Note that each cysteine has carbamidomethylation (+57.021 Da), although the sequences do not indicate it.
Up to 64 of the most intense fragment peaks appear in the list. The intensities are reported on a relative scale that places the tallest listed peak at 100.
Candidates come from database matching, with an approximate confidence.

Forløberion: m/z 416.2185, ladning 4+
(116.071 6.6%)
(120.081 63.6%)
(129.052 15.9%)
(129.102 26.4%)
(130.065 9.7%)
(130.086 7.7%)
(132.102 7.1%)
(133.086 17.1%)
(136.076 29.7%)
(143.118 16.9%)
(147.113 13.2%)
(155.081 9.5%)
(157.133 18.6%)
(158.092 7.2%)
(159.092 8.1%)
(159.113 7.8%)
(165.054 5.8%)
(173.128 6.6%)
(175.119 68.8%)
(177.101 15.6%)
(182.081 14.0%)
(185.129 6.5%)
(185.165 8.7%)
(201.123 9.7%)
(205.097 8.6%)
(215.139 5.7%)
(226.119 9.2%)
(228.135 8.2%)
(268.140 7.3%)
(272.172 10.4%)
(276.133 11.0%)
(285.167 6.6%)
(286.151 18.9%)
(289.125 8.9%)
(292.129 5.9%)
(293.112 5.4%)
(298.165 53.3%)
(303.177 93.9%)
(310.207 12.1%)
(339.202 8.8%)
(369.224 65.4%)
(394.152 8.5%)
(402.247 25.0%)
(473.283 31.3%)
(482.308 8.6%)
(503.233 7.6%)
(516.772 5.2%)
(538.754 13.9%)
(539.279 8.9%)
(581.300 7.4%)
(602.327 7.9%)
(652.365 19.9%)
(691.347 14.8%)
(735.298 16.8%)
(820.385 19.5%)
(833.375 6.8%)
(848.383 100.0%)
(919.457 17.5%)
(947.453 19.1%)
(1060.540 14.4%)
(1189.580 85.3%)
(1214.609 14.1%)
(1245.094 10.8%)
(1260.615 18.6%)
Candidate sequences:
1. LAGTQPLEVLEAVQR and a calcium ion in place of two protons (+37.947 Da), position not fixed by the fragments	fairly confident
Taxon: Mus musculus
Measured neutral mass: 1660.845 Da
Annotated peaks:
(116.071 6.6%) "unassigned"
(120.081 63.6%) "unassigned"
(129.052 15.9%) "unassigned"
(129.102 26.4%) "unassigned"
(130.065 9.7%) "unassigned"
(130.086 7.7%) "unassigned"
(132.102 7.1%) "unassigned"
(133.086 17.1%) "unassigned"
(136.076 29.7%) "unassigned"
(143.118 16.9%) "unassigned"
(147.113 13.2%) "unassigned"
(155.081 9.5%) "unassigned"
(157.133 18.6%) "a2"
(158.092 7.2%) "y1-NH3"
(159.092 8.1%) "unassigned"
(159.113 7.8%) "unassigned"
(165.054 5.8%) "unassigned"
(173.128 6.6%) "unassigned"
(175.119 68.8%) "y1"
(177.101 15.6%) "unassigned"
(182.081 14.0%) "unassigned"
(185.129 6.5%) "b2"
(185.165 8.7%) "unassigned"
(201.123 9.7%) "unassigned"
(205.097 8.6%) "unassigned"
(215.139 5.7%) "unassigned"
(226.119 9.2%) "QP internal"
(228.135 8.2%) "VQ internal"
(268.140 7.3%) "unassigned"
(272.172 10.4%) "unassigned"
(276.133 11.0%) "unassigned"
(285.167 6.6%) "y2-H2O"
(286.151 18.9%) "y2-NH3"
(289.125 8.9%) "unassigned"
(292.129 5.9%) "unassigned"
(293.112 5.4%) "unassigned"
(298.165 53.3%) "unassigned"
(303.177 93.9%) "y2"
(310.207 12.1%) "unassigned"
(339.202 8.8%) "QPL internal"
(369.224 65.4%) "unassigned"
(394.152 8.5%) "unassigned"
(402.247 25.0%) "y3"
(473.283 31.3%) "y4"
(482.308 8.6%) "unassigned"
(503.233 7.6%) "unassigned"
(516.772 5.2%) "unassigned"
(538.754 13.9%) "unassigned"
(539.279 8.9%) "unassigned"
(581.300 7.4%) "unassigned"
(602.327 7.9%) "y5"
(652.365 19.9%) "unassigned"
(691.347 14.8%) "unassigned"
(735.298 16.8%) "unassigned"
(820.385 19.5%) "a8"
(833.375 6.8%) "unassigned"
(848.383 100.0%) "b8"
(919.457 17.5%) "a9"
(947.453 19.1%) "b9"
(1060.540 14.4%) "b10"
(1189.580 85.3%) "b11"
(1214.609 14.1%) "unassigned"
(1245.094 10.8%) "unassigned"
(1260.615 18.6%) "b12"

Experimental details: Sample source (organism): Mus musculus. Experimental condition: strain: NOD; material: pancreatic islets. Proteolysis: trypsin. Spectrometer: timsTOF. Fragment m/z values are singly charged equivalents where a charge could be assigned, and as recorded otherwise.